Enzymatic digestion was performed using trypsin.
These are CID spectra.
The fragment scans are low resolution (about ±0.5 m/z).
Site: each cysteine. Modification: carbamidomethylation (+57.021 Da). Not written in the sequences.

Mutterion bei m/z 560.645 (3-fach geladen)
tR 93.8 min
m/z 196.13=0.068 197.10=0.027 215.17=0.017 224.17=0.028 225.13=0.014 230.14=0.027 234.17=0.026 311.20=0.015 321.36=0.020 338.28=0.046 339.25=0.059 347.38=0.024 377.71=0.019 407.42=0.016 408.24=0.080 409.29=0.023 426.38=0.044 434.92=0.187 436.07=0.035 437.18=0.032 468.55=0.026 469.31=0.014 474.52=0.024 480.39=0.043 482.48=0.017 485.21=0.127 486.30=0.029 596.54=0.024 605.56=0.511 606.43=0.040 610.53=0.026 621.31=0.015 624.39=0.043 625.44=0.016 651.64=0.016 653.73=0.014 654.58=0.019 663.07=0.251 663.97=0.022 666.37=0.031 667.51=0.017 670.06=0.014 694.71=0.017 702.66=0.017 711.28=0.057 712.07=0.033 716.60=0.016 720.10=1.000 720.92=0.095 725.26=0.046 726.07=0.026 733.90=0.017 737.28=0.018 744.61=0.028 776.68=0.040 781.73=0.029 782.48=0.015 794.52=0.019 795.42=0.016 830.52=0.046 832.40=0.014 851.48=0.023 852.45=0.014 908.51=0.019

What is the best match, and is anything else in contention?
QINDVIENIRPNVR [firm]

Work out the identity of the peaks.
b2-H2O+ = 224.17 | b3-H2O+ = 338.28 | b3-NH3+ = 339.25 | y7++ = 434.92 | y4+ = 485.21 | y4+ isotope = 486.30 | y10++ = 605.56 | y5-NH3+ = 624.39 | y5-NH3+ isotope = 625.44 | y11++ = 663.07 | b6-NH3+ = 666.37 | b6-NH3+ isotope = 667.51 | y12++ = 720.10 | y13++ = 776.68

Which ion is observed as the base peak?
m/z 720.10 is due to y12++, that is, the last 12 residues (NDVIENIRPNVR), charge 2+.

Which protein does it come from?
Type II secretion system protein (AZI85_05950, A0A150WFN8, Bdellovibrio bacteriovorus), residues 53 to 66; number of other genes with the same peptide: 2.

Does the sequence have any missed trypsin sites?
None were missed.

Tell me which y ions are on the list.
y4, y7, y10, y11, y12 and y13.